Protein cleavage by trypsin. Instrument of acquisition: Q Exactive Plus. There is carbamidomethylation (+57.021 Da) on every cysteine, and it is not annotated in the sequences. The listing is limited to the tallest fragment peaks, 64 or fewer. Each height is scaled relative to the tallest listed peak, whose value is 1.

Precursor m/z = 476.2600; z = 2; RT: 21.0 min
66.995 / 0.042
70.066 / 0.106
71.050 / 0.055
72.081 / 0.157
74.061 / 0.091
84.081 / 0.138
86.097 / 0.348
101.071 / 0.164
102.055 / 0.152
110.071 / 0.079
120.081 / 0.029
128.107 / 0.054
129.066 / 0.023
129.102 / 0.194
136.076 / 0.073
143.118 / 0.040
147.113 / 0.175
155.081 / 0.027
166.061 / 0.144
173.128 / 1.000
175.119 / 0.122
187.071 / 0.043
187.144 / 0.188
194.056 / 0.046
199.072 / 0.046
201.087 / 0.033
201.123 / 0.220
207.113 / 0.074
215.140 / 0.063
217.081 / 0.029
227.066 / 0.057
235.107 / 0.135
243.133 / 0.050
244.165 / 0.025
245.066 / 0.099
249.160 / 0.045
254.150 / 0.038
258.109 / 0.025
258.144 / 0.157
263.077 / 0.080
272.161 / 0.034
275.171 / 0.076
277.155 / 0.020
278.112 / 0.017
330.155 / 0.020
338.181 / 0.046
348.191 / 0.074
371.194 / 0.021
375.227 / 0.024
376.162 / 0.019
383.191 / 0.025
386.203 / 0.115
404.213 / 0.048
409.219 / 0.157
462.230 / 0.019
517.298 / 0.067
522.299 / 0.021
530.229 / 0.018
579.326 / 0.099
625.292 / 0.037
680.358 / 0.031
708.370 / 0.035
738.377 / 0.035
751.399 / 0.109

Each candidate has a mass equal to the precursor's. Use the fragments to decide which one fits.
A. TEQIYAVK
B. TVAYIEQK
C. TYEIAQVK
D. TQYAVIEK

B; TVAYIEQK. Matching b and y ions: 1 for A, 8 for B, 1 for C and 1 for D.

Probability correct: 99%
Peak assignments: 147.113 -> y1 | 275.171 -> y2 | 404.213 -> y3 | 517.298 -> y4 | 680.358 -> y5 | 751.399 -> y6 | 201.123 -> b2 | 272.161 -> b3 | 129.102 -> y1-H2O | 258.144 -> y2-NH3 | 386.203 -> y3-H2O | 254.150 -> b3-H2O | 74.061 -> a1 | 173.128 -> a2 | 244.165 -> a3 | 207.113 -> internal-AY-CO | 215.140 -> internal-IE-CO | 235.107 -> internal-AY | 243.133 -> internal-IE | 249.160 -> internal-YI-CO | 258.109 -> internal-EQ | 277.155 -> internal-YI | 348.191 -> internal-AYI | 371.194 -> internal-IEQ | 72.081 -> immonium V | 84.081 -> immonium K-NH3 | 86.097 -> immonium L/I | 101.071 -> immonium Q | 102.055 -> immonium E | 136.076 -> immonium Y